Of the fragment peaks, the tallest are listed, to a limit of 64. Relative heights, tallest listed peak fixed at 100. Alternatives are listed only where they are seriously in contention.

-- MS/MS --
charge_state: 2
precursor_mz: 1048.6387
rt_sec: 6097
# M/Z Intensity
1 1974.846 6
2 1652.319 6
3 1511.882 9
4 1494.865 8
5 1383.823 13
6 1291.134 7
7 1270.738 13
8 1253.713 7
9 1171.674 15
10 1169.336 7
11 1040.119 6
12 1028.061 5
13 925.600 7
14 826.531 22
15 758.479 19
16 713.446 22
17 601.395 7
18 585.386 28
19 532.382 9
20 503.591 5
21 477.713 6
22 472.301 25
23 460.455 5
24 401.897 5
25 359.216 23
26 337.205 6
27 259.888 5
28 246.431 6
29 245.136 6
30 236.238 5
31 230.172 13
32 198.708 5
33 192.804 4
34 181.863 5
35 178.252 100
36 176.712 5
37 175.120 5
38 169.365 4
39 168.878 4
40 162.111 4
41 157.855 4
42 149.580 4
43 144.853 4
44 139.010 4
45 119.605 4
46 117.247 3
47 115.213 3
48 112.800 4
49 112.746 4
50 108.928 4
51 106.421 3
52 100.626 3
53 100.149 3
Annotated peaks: [(175.120, "y1"), (230.172, "intact tag"), (359.216, "b1"), (472.301, "b2"), (532.382, "y2"), (585.386, "b3"), (713.446, "b4"), (758.479, "y4"), (826.531, "b5"), (925.600, "b6"), (1040.119, "parent-NH3^2"), (1171.674, "y8"), (1253.713, "y9-NH3"), (1270.738, "y9"), (1383.823, "y10"), (1494.865, "y11-NH3"), (1511.882, "y11")]
Shortlist:
1. [TMT6plex]-ELLQLVGINEPEK[TMT6plex]R (near certain, 99%)
Chemical formula: C88[13C]8H164N22[15N]2O27
Intensity explained: 48%
From protein: Oligopeptide/dipeptide ABC transporter, ATPase subunit (Dhaf_3018, B8FZY0)
Position in protein: 135-148
Residues the ladder does not order: G7-E10, P11-E12

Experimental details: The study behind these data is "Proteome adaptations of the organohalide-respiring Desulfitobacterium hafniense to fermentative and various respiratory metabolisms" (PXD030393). Biological source: Desulfitobacterium hafniense DCB-2. Conditions of this sample: strain: DCB-2; material: cells; extract: OFF-Gel peptide fraction; fraction: 03. Protein digestion was performed with trypsin. Instrument: Orbitrap Fusion Lumos (fragmentation by HCD).